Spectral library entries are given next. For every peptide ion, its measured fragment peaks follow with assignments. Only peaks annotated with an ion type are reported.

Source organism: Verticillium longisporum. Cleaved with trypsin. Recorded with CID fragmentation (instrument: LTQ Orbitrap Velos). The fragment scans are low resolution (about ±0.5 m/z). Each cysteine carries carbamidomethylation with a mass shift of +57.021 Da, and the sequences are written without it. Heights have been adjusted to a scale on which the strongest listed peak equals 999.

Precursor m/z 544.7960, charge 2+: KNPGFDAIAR
226.18 57 b2-NH3
228.07 66 y2-H2O
243.25 71 b2
359.26 93 y3
423.67 146 y8++
430.28 213 y4
471.99 167 y9-H2O++
480.78 286 y9++
526.26 317 b5-H2O
536.14 544 p-H2O++
659.25 87 b6
692.27 55 y6
846.43 999 y8
847.47 224 y8 isotope
942.52 79 y9-H2O
960.51 327 y9
961.52 94 y9 isotope
Probability: 99%